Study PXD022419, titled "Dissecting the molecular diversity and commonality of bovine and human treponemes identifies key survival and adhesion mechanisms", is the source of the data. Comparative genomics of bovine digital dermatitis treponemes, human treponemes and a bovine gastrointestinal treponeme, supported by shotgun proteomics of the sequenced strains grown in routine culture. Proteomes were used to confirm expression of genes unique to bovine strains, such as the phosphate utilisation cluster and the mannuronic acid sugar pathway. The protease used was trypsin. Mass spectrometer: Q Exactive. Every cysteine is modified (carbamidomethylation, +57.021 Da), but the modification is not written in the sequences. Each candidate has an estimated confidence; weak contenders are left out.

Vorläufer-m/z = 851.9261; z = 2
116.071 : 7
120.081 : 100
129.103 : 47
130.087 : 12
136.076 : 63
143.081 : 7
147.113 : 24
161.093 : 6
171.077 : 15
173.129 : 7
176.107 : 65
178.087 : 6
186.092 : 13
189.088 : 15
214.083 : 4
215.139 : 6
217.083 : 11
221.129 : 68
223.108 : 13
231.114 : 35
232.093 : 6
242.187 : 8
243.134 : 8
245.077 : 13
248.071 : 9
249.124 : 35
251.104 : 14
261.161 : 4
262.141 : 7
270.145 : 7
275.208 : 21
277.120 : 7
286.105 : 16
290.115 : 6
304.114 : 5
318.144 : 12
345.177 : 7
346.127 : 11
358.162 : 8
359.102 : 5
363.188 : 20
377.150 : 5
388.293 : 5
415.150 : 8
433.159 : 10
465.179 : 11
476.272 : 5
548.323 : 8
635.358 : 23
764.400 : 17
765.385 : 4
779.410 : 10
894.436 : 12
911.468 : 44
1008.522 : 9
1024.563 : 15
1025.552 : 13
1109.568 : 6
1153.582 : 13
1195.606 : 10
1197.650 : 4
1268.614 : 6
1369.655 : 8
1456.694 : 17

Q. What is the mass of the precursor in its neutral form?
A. Applying (m/z − 1.00728) × 2 yields 1701.838 Da.

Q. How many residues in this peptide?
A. Length: 16 residues.

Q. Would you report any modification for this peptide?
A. Modifications to report: none.

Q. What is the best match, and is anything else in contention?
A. YSGSLSTIDTTTITDK
Match confidence: confident

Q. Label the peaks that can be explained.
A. y1 147.113, y2 262.141, y3 363.188, y4 476.272, y7 779.410, y8 894.436, y11 1195.606, b2 251.104, y1-H2O 129.103, y1-NH3 130.087, y3-H2O 345.177, b3-H2O 290.115, b4-H2O 377.150, a2 223.108, internal SGS-H2O 214.083, internal SGS 232.093, immonium Y 136.076
Looks chimeric with: FTSTDELFESCIKK, charge 2, m/z 852.91; its peaks: b2 249.124, y2 275.208, y3 388.293, y4 548.323, y5 635.358, y6 764.400, y7 911.468, y10 1268.614, y12 1456.694